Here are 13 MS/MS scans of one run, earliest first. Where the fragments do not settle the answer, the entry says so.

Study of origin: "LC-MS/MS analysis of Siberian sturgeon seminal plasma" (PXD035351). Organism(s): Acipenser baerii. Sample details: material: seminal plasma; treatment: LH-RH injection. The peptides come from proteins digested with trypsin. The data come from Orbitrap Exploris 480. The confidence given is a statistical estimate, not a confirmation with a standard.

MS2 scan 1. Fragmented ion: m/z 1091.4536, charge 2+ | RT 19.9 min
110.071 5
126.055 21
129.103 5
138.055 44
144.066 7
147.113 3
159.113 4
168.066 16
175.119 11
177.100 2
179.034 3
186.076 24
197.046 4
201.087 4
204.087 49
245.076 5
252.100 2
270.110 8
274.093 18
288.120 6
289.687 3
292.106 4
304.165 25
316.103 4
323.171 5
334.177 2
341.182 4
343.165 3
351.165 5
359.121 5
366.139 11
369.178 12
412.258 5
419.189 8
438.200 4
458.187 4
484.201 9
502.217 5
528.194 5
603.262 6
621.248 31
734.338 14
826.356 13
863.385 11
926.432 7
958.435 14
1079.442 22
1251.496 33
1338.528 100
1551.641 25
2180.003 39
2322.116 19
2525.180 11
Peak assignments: y1 175.119, y2 304.165, y3 419.189, y5 621.248, y6 734.338, y7 863.385, y9 1079.442, y11 1251.496, y12 1338.528, y14 1551.641, b2 201.087, b3 288.120, b5 502.217, b3-H2O 270.110, b4-H2O 369.178, b5-H2O 484.201, b8-H2O 826.356, internal DE 245.076, internal DEN 359.121, internal VDEN 458.187
ID: EASVDENVSGDSEEISDDER [very strong, 99%]
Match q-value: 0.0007
Specificity: one end was not made by the enzyme

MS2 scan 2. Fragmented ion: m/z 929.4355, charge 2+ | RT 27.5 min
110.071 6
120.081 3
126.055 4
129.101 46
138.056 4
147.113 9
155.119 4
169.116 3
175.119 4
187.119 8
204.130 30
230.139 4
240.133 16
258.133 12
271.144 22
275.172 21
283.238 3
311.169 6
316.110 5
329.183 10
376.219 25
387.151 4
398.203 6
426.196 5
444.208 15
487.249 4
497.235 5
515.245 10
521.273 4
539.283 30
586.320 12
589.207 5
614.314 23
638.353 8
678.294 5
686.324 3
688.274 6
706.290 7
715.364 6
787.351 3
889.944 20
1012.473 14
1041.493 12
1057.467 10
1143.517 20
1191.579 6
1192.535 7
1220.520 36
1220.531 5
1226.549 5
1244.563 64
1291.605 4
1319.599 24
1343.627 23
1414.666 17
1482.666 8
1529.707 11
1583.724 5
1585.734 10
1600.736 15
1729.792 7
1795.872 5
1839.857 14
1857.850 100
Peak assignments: y1 147.113, y3 275.172, y4 376.219, y5 539.283, y6 638.353, y10 1012.473, y11 1143.517, y12 1244.563, y13 1343.627, y14 1414.666, y15 1529.707, y16 1600.736, y17 1729.792, b3 329.183, b4 444.208, b5 515.245, b6 614.314, b7 715.364, b11 1057.467, b12 1220.520, b13 1319.599, b14 1482.666, b15 1583.724, y1-H2O 129.101, y5-H2O 521.273, y12-H2O 1226.549, b2-H2O 240.133, b3-H2O 311.169, b4-H2O 426.196, b5-H2O 497.235, a5 487.249, a6 586.320, a12 1192.535, a13 1291.605, internal EADA 387.151
ID: KEADAVTMD(-h2o)GGYVYTAGK [strong, 85%] or other [very weak, 15%]

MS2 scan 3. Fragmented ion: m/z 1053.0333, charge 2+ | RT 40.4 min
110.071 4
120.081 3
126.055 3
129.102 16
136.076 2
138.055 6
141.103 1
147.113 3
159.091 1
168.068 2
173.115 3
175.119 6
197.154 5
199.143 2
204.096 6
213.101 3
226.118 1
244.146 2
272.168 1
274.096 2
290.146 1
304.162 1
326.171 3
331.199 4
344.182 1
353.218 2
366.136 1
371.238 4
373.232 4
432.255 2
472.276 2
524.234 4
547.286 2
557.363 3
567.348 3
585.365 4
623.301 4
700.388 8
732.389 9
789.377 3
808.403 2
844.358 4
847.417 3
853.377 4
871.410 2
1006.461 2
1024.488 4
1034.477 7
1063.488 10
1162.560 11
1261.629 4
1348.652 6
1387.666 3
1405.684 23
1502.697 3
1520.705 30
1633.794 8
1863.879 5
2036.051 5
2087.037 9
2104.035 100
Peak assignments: y2 290.146, y6 732.389, y7 847.417, y9 1063.488, y10 1162.560, y11 1261.629, y12 1348.652, y13 1405.684, y14 1520.705, y15 1633.794, y17 1863.879, b4 472.276, b5 585.365, b6 700.388, y13-H2O 1387.666, y14-H2O 1502.697, y15-H2O^2+ 808.403, b3-H2O 353.218, b5-H2O 567.348, a5 557.363, internal IET-H2O 326.171, internal IET 344.182
ID: KIETLN(deam)GSVVSEDSEIIRD [very strong, 99%]
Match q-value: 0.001

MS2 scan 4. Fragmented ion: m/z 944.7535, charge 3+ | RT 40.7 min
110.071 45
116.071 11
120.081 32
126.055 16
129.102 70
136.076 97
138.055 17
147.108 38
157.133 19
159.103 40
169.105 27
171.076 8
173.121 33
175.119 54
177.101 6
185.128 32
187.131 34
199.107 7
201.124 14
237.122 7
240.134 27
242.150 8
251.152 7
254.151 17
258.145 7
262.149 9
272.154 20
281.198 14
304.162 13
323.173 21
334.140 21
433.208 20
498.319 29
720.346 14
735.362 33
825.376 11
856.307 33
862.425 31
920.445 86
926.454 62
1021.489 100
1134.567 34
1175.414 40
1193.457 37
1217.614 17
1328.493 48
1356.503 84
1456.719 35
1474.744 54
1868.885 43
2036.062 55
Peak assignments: y1 175.119, y7 735.362, y9 920.445, y10 1021.489, y11 1134.567, y15 1474.744, b7 856.307, b11 1356.503, y12-H2O 1217.614, y15-H2O 1456.719, b10-H2O 1175.414, internal SI 201.124, internal PAA 240.134, immonium Y 136.076
ID: NRGYSC(mmts)EYSSYPAATLTGQSSDASIR isolated at M+2 [strong, 90%]
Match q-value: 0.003

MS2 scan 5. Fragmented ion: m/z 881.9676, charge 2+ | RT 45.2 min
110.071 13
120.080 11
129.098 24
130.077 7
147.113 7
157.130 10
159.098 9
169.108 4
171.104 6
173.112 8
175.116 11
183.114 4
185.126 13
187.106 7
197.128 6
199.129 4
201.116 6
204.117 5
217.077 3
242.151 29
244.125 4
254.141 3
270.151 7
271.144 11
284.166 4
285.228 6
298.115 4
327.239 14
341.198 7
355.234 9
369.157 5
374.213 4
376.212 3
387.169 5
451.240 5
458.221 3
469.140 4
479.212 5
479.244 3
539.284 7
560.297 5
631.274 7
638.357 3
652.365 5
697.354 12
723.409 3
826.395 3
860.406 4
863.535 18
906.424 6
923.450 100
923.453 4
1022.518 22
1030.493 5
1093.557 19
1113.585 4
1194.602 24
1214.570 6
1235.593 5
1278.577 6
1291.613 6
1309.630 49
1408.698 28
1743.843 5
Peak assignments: y3 374.213, y4 560.297, y5 697.354, y6 826.395, y7 923.450, y8 1022.518, y9 1093.557, y10 1194.602, y11 1309.630, y12 1408.698, b2 185.126, b3 242.151, b4 355.234, y7-NH3 906.424, y11-H2O 1291.613, b7-H2O 652.365, b8-H2O 723.409, a4 327.239, internal VP 197.128, immonium H 110.071
ID: ALGLVDTAVPEHWAQR [very strong, 99%]
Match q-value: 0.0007
Specificity: one end was not made by the enzyme

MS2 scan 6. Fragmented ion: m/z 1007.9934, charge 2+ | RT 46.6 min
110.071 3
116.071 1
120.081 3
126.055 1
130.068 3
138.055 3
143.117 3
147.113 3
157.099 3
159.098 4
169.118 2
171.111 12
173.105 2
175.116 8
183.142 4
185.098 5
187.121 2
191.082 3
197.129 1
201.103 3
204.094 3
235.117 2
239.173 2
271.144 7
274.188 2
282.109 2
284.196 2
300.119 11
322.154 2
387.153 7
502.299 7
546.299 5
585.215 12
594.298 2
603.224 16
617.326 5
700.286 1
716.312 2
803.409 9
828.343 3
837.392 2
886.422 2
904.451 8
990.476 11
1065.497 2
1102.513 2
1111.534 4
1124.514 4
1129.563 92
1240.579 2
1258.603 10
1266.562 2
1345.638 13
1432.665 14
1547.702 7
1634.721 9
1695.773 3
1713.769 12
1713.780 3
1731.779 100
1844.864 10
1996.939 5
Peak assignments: y1 175.116, y2 274.188, y4 502.299, y5 617.326, y6 803.409, y7 904.451, y9 1129.563, y10 1258.603, y11 1345.638, y12 1432.665, y13 1547.702, y14 1634.721, y15 1731.779, y16 1844.864, b2 171.111, b3 284.196, b9 886.422, b11 1111.534, y10-H2O 1240.579, y15-H2O 1713.769, a2 143.117, internal PSD-H2O 282.109, internal PSD 300.119, internal PSDS 387.153, internal PSDSSE 603.224
ID: VAIPSDSSEPQTWDEVVR [very strong, 99%]
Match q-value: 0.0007
Specificity: one end was not made by the enzyme

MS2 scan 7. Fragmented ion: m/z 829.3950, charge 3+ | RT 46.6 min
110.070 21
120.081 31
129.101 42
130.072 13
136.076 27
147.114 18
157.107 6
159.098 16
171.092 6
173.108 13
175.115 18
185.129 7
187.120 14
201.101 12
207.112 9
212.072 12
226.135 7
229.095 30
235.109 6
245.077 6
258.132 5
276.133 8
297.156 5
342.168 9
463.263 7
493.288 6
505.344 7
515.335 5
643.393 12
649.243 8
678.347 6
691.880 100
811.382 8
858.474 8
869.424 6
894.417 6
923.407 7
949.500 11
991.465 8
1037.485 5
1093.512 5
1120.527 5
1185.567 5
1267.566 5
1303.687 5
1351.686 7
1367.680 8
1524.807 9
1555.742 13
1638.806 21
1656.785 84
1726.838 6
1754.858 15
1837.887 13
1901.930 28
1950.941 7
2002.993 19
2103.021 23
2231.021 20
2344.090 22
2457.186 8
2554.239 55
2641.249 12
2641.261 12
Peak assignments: y4 515.335, y7 858.474, y14 1524.807, y16 1754.858, y17 1901.930, y18 2002.993, b2 235.109, y1-H2O 157.107, y16-NH3^2+ 869.424, a2 207.112, immonium F 120.081, immonium Y 136.076
ID: AYM(ox)TTFDDGGNNPVKEVDLNLR isolated at M+1 [moderate, 70%] or other [very weak, 30%]

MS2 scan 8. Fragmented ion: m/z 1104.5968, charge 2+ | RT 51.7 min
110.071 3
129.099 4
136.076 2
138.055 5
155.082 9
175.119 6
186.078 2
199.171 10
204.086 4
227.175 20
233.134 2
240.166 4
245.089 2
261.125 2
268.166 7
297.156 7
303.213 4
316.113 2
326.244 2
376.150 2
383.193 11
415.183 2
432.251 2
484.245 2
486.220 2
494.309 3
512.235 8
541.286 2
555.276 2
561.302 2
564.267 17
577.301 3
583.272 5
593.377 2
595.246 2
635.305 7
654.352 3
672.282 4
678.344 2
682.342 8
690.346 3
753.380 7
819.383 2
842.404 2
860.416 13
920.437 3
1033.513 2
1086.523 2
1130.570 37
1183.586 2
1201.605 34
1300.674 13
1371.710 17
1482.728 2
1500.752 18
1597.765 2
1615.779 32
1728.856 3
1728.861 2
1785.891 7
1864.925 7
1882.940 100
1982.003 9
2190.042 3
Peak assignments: y1 175.119, y2 303.213, y4 561.302, y5 690.346, y6 819.383, y7 920.437, y8 1033.513, y9 1130.570, y10 1201.605, y11 1300.674, y12 1371.710, y13 1500.752, y14 1615.779, y15 1728.861, y16 1785.891, y17 1882.940, y18 1982.003, b2 227.175, b3 326.244, y10-H2O 1183.586, y13-H2O 1482.728, y14-H2O 1597.765, y17-H2O 1864.925, internal PG 155.082, internal PGI 268.166, internal N(deam)EA 316.113, internal PGIN(deam) 383.193, internal GIN(deam)E 415.183, internal PGIN(deam)E 512.235, internal PGIN(deam)EA 583.272
ID: ILVPGIN(deam)EAVAPLTEEEEKR [very strong, 99%]
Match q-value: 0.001

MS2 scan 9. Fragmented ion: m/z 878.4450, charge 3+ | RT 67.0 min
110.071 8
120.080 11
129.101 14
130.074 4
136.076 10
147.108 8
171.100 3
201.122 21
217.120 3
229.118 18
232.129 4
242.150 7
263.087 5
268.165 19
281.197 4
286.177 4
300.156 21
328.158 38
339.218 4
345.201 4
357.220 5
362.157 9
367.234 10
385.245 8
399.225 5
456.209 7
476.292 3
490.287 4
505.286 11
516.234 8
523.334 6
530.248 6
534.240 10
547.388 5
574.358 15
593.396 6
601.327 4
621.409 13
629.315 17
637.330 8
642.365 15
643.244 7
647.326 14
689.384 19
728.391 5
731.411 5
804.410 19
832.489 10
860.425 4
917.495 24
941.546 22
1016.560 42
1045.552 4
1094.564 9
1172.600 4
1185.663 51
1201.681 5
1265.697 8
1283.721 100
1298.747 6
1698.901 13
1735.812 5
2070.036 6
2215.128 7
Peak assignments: y6 731.411, y8 941.546, y10 1185.663, y11 1298.747, y15 1698.901, b2 229.118, b4 399.225, a2 201.122, internal IAD 300.156, immonium F 120.080, immonium Y 136.076
ID: DIVAYN(deam)GEAPDSTLPFPIIADEKR isolated at M+1 [moderate, 80%] or DIVAYNGEAPDSTLPFPIIADEKR isolated at M+2 [very weak, 10%]
A deamidated peptide is hard to tell from a heavier isotope of the unmodified one.

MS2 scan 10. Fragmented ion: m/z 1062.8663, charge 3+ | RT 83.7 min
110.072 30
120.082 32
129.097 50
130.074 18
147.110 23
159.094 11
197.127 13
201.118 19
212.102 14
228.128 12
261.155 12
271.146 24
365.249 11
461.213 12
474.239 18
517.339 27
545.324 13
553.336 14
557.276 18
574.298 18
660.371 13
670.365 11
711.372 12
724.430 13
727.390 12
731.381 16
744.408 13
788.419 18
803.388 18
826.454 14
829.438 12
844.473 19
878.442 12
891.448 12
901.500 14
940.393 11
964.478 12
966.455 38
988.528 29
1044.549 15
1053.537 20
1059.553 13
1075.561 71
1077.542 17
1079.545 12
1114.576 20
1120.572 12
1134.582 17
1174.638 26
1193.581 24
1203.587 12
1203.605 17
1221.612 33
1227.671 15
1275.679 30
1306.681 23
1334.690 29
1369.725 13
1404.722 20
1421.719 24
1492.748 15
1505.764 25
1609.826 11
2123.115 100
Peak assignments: y1 147.110, y2 261.155, y7 803.388, y8 966.455, y9 1079.545, y10 1193.581, y11 1306.681, y13 1492.748, b8 829.438, b11 1114.576, b12 1227.671
ID: GSQVSKELDGLITDTM(ox)GELNIYADDLQNK isolated at M+3 [strong, 90%]
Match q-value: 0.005

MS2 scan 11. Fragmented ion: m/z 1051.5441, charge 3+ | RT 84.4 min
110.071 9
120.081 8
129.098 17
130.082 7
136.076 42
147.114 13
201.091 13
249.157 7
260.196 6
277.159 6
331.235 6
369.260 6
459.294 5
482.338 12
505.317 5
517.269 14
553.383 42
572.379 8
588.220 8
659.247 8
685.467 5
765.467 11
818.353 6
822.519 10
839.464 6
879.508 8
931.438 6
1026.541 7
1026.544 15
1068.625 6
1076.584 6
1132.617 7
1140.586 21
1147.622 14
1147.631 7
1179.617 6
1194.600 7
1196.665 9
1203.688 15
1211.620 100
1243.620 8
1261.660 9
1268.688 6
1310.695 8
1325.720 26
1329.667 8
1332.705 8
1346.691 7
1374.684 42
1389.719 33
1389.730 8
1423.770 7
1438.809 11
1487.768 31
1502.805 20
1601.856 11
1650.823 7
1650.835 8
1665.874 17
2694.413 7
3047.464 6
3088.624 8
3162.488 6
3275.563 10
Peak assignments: y1 147.114, y2 260.196, y3 331.235, y4 459.294, y5 572.379, y6 685.467, y7 822.519, y9 1132.617, y10 1261.660, y11 1332.705, y12 1389.719, y13 1502.805, y14 1665.874, y20^2+ 1194.600, b3 369.260, b4 482.338, b5 553.383, b7 765.467, b8 879.508, b9 1026.541, b10 1140.586, b11 1211.620, b12 1374.684, b13 1487.768, b14 1650.835, y9-CH4SO 1068.625, y12-CH4SO 1325.720, y13-CH4SO 1438.809, b10-CH4SO 1076.584, b11-CH4SO 1147.622, b12-CH4SO 1310.695, b13-CH4SO 1423.770, a12 1346.691, internal PDNM(ox)NA 659.247, immonium H 110.071, immonium Y 136.076
ID: RLVLAPDNM(ox)NAYLYLGAEYM(ox)HIIQALK [moderate, 75%] or other [very weak, 25%]

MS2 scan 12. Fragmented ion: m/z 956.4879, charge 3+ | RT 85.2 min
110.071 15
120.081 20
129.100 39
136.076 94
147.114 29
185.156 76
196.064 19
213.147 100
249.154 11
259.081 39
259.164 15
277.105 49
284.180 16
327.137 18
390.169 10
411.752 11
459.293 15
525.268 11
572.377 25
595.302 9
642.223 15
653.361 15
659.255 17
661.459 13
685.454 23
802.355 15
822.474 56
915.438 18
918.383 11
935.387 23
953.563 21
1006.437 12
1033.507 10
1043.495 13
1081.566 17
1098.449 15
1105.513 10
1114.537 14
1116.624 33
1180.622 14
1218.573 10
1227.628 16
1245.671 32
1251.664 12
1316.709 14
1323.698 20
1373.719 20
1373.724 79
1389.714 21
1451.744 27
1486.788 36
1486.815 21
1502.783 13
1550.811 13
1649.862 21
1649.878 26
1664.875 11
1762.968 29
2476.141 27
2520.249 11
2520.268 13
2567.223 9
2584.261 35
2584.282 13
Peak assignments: y1 147.114, y4 459.293, y5 572.377, y6 685.454, y8 953.563, y9 1116.624, y10 1245.671, y11 1316.709, y12 1373.724, y13 1486.815, y14 1649.878, y15 1762.968, y22 2584.261, b10 1105.513, b11 1218.573, y22-CH4SO 2520.268, y22-NH3 2567.223, immonium H 110.071, immonium Y 136.076
ID: VLAPDNM(ox)NAYLYLGAEYMHIIQALK [strong, 90%] or VLAP(ox)DNMNAYLYLGAEYMHIIQALK [very weak, 5%]
Positional isomers that this scan does not fully resolve.
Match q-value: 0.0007
Specificity: one end was not made by the enzyme

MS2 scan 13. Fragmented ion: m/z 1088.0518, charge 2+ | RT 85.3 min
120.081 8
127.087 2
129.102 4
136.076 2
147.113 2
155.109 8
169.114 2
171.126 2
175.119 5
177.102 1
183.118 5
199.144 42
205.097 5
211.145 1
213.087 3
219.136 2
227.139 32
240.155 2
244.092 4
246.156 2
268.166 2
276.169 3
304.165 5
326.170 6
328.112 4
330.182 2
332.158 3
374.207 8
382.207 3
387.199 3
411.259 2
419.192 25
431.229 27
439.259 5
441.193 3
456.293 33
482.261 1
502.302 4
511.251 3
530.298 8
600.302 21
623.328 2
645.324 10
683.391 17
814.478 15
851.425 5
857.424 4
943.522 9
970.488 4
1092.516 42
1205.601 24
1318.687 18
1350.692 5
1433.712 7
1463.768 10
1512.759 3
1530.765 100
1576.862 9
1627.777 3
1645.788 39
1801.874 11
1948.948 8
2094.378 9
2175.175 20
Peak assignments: y1 175.119, y2 246.156, y4 456.293, y8 814.478, y9 943.522, y10 1092.516, y11 1205.601, y12 1318.687, y13 1433.712, y14 1530.765, y15 1645.788, y17 1801.874, y18 1948.948, b2 227.139, b3 374.207, b4 431.229, b5 530.298, b6 645.324, b9 970.488, y14-H2O 1512.759, y15-H2O 1627.777, a2 199.144, a5 502.302, internal FG-CO 177.102, internal FG 205.097, internal IP 211.145, internal DP 213.087, internal VFG 304.165, internal PDL 326.170, internal DPD 328.112, internal FGVD 419.192, immonium F 120.081
ID: (+26)-TVFGVDPDLIC(mmts)EGSTIPIAR [strong, 85%] or other [very weak, 15%]
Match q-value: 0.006